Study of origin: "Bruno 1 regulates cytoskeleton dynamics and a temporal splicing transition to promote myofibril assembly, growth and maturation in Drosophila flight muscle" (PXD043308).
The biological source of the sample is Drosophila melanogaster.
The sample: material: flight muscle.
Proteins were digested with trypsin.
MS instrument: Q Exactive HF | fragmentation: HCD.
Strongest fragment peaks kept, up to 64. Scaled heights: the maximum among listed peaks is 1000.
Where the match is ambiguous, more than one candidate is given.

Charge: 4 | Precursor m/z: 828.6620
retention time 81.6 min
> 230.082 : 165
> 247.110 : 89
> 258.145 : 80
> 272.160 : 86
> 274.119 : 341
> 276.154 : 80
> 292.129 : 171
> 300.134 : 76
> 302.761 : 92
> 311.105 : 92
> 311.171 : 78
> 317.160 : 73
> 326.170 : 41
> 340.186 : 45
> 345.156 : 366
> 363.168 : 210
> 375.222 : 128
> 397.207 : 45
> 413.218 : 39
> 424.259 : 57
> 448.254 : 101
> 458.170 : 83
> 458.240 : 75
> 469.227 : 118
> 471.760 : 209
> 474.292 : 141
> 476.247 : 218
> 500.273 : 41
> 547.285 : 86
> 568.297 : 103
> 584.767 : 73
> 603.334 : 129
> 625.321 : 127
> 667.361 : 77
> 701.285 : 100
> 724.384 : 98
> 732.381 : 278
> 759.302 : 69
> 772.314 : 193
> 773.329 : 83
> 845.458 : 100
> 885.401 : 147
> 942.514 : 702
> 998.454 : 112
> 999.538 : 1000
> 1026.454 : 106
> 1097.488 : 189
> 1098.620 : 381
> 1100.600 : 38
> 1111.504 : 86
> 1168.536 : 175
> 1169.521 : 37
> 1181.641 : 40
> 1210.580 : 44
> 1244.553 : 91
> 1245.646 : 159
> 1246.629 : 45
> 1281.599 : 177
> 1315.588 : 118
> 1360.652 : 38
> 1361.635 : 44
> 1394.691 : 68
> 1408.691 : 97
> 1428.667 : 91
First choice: GFSAILAGDYDHLPEVAFYM(ox)VGPIEEVVEK
Chance of being right: 99%
Chemical formula: C153H227N33O47S
Precursor error: +2.4 ppm
Explained intensity: 67%
Bond coverage: 15 of 29
Measured neutral mass: 3310.619 Da
Residues whose order the peaks leave open: G1-S3, L6-L13, P14-F18, E29-K30
Identified fragments:
internal M(ox)V 247.110
y2-H2O 258.145
internal SAI 272.160
b3-H2O 274.119
y2 276.154
b3 292.129
internal YM(ox) 311.105
internal PEV 326.170
internal LPE 340.186
b4-H2O 345.156
b4 363.168
y3 375.222
internal PEVA 397.207
a5 448.254
b5-H2O 458.240
internal PIEE 469.227
y8^2 471.760
y4 474.292
b5 476.247
y9^2 500.273
internal PIEEV 568.297
y5 603.334
internal PIEEVV 667.361
y6 732.381
y7 845.458
y8 942.514
y9 999.538
y10 1098.620
y11-CH4SO 1181.641
y11 1245.646
b24-H2O^2 1281.599
b13 1360.652
y12 1408.691